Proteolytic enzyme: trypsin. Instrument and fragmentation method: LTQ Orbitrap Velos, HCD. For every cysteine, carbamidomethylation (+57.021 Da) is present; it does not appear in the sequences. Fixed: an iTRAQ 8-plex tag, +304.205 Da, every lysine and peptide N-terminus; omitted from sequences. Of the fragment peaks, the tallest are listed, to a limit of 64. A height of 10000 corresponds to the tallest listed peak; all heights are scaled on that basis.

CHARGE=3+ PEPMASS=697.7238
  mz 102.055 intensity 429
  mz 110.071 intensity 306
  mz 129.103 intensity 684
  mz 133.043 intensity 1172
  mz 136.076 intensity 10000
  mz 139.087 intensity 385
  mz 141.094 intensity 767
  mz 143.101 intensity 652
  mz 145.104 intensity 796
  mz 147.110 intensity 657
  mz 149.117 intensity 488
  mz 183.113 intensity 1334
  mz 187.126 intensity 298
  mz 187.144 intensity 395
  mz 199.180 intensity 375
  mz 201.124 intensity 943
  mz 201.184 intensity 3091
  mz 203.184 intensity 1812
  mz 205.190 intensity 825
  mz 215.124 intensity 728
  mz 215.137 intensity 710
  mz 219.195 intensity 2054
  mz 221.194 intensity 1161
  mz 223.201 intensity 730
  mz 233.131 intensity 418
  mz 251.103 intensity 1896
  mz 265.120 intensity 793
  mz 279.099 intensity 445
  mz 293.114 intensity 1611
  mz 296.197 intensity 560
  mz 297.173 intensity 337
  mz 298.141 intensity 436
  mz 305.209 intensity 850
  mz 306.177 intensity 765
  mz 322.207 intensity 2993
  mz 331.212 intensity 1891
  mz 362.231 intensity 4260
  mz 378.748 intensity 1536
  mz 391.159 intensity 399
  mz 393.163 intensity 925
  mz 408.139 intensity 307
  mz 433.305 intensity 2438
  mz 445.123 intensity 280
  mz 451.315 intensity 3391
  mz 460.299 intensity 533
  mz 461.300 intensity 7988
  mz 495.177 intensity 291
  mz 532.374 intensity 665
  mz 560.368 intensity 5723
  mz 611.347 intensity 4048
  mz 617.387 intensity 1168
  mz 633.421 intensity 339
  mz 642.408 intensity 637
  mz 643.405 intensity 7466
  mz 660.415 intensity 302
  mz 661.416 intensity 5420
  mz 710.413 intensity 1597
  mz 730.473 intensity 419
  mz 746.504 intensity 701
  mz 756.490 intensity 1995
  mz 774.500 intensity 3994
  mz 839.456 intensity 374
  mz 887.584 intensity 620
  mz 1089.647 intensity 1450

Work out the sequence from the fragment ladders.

The precursor, m/z 697.7238 with charge state 3+, has neutral mass 2090.150 Da.

y series, C-terminal residue first, counted from water plus a proton (19.018):
y1 451.315: +432.297 = K(+304.21)
y2 611.347: +160.032 = C(+57.02)
y3 710.413: +99.066 = V
y4 839.456: +129.043 = E
MH+ minus the last y ion: 1251.70 = a stretch of undetermined residues

b ions, from the N-terminus, starting at a proton (1.007):
b1 362.231: +361.224 = G with the terminal +304.21
b2 461.300: +99.069 = V
b3 560.368: +99.068 = V
b4 661.416: +101.048 = T
b5 774.500: +113.084 = L/I
b6 887.584: +113.084 = L/I
b8 1089.647: +202.063 = maybe A + M, or D + S; order not shown

The complement of y 839.456 lies 163.06 from b 1089.647: Y

What the steps support is GVVTLL[202.063]YEVCK; they leave the rest open. Leu and Ile weigh the same, so both are written L.

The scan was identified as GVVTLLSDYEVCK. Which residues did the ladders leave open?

202.063 Da is SD, whose residues add up to 202.059.
Its calculated mass is 2090.154 Da, and the precursor gives 2090.150.

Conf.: 99%
Fragment assignments: 102.055 is immonium E, 133.043 is immonium C(cam), 136.076 is immonium Y, 183.113 is internal VT-H2O, 187.144 is internal TL-CO, 201.124 is internal VT, 215.137 is internal TL, 251.103 is internal DY-CO, 265.120 is internal YE-CO, 279.099 is internal DY, 293.114 is internal YE, 305.209 is intact tag, 306.177 is y2++, 362.231 is b1, 408.139 is internal DYE, 433.305 is a2, 451.315 is y1, 461.300 is b2, 495.177 is internal SDYE, 532.374 is a3, 560.368 is b3, 611.347 is y2, 633.421 is a4, 643.405 is b4-H2O, 661.416 is b4, 710.413 is y3, 746.504 is a5, 756.490 is b5-H2O, 774.500 is b5, 839.456 is y4, 887.584 is b6, 1089.647 is b8